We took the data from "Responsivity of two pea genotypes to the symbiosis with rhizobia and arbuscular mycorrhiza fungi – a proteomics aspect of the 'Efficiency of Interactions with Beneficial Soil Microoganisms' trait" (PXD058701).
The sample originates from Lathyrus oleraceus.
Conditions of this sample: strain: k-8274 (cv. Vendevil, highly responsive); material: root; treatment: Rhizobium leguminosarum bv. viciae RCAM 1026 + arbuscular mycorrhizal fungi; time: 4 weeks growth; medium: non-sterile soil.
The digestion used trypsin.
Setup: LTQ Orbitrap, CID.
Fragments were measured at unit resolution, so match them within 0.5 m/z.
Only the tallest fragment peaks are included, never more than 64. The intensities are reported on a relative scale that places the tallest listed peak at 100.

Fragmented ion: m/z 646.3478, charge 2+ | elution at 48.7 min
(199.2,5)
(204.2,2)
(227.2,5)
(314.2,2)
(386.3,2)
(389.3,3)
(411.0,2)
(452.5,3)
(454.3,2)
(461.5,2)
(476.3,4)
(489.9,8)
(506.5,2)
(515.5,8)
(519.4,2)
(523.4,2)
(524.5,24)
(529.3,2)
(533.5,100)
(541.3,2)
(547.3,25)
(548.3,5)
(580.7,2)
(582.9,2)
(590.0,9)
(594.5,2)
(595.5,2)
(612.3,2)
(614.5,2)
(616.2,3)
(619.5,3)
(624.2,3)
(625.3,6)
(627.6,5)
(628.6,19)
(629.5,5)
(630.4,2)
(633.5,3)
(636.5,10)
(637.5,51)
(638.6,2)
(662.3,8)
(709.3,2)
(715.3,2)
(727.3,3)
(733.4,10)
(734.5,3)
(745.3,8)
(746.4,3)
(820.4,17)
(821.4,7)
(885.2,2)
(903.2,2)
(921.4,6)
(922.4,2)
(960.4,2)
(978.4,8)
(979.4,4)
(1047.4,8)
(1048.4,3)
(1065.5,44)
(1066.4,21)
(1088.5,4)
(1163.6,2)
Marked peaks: a2 (199.2), y2 (204.2), b2 (227.2), y4 (389.3), y5 (476.3), y12-H2O^2 (524.5), y6-H2O (529.3), y12^2 (533.5), b6-H2O (541.3), y6 (547.3), y6+i (548.3), y13^2 (590.0), b7-H2O (612.3), parent-H2O^2 (637.5), y7 (662.3), y8-H2O (715.3), b8-H2O (727.3), y8 (733.4), y8+i (734.5), b8 (745.3), b8+i (746.4), y9 (820.4), y9+i (821.4), y10 (921.4), y10+i (922.4), y11 (978.4), y11+i (979.4), y12-H2O (1047.4), y12 (1065.5), y12+i (1066.4), b12 (1088.5)
Rank 1: LISGTSADASGKGK
Probability: 99%
Chemical formula: C53H94N16O21; Error: +2.4 ppm; Residues the ladder does not order: G11-K12, G13-K14